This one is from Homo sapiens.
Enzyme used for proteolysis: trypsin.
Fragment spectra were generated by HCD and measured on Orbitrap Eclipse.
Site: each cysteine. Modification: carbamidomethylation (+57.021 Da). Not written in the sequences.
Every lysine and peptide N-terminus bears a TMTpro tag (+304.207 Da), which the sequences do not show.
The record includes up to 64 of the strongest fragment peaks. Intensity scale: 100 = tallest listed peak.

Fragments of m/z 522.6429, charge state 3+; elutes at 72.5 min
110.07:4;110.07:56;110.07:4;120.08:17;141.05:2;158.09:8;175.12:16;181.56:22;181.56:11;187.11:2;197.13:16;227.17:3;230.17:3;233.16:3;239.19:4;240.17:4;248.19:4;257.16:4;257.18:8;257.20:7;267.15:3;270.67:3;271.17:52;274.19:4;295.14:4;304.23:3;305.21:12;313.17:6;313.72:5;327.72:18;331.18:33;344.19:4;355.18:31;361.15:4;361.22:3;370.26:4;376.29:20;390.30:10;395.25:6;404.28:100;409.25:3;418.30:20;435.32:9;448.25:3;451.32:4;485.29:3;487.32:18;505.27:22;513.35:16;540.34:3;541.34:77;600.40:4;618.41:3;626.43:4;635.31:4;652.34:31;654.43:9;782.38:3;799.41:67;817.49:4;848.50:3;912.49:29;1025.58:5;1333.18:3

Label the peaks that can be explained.
- 175.12: y1
- 274.19: y2
- 361.22: y3
- 448.25: y4
- 505.27: y5
- 652.34: y6
- 799.41: y7
- 912.49: y8
- 1025.58: y9
- 404.28: b1
- 541.34: b2
- 271.17: b2(2+)
- 654.43: b3
- 327.72: b3(2+)
- 158.09: y1-17
- 257.16: y2-17
- 344.19: y3-17
- 635.31: y6-17
- 782.38: y7-17
- 376.29: a1
- 513.35: a2
- 626.43: a3
- 187.11: internal-SV
- 227.17: internal-LI
- 267.15: internal-FF-28
- 295.14: internal-FF
- 110.07: H immonium
- 120.08: F immonium
- 305.21: cleaved tag

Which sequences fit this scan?
VHLIFFGSSVR
Certainty: secure